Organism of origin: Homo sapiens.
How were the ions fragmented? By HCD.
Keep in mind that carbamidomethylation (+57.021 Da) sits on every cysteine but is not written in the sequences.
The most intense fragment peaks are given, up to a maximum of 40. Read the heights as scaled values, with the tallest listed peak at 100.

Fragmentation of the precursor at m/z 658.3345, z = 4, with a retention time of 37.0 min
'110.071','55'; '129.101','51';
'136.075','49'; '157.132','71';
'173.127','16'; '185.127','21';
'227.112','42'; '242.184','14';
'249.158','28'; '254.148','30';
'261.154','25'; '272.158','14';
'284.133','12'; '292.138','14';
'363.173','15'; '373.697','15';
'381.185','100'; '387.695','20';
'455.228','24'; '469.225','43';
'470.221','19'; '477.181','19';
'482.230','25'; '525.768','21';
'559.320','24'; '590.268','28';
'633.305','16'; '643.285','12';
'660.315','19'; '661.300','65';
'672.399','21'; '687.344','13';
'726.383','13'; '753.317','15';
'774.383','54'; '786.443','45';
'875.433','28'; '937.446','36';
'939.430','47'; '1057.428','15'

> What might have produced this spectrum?
1) ALSDHHIYLEGTLLKPNM[Oxidation]VTPGHA - 99%

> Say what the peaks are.
  110.071 imm. H
  136.075 imm. Y
  157.132 a2+
  185.127 b2+
  227.112 y2+
  242.184 internal LK
  254.148 b3-H2O+
  272.158 b3+
  284.133 y3+
  292.138 internal PGH
  363.173 y4-H2O+
  381.185 y4+
  387.695 b7++
  469.225 b8++
  470.221 y9++
  477.181 internal SDHH
  482.230 y5+
  525.768 b9++
  633.305 a6+
  643.285 b6-H2O+
  660.315 b12-H2O++
  661.300 b6+
  726.383 y14++
  774.383 b7+
  875.433 y9-CH4SO+
  937.446 b8+
  939.430 y9+

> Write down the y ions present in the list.
y2, y3, y4, y5, y9 and y14.

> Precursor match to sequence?
The error is -8.9 ppm, given a calculated m/z of 658.3403.

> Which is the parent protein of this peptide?
Fructose-bisphosphate aldolase A (ALDOA, P04075), residues 216 to 239.

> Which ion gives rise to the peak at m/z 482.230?
The identity of the m/z 482.230 peak is y5+: the last 5 residues (TPGHA), charge 1+.